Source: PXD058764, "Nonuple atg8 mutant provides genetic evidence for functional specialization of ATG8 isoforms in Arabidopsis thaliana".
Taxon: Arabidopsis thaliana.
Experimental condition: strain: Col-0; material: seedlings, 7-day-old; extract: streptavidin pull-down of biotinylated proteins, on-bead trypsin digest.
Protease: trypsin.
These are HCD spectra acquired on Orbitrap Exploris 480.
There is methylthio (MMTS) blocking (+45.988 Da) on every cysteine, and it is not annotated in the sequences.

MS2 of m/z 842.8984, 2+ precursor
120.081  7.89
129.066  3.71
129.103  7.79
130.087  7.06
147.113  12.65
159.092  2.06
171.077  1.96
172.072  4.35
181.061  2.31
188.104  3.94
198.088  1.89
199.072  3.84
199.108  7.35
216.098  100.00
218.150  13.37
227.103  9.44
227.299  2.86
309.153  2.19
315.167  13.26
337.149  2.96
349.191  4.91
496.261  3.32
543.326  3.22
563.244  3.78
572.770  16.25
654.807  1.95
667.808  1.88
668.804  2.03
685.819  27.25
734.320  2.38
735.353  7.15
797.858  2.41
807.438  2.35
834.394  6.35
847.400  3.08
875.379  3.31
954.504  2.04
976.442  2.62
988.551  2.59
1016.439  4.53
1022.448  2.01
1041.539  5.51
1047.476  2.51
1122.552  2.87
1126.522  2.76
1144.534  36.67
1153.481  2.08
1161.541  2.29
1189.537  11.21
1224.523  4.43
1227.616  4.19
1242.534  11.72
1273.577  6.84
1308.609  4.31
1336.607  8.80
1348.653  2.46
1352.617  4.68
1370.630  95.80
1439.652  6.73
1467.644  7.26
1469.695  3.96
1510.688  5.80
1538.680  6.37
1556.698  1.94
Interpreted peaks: no assignments
Peptide: unassigned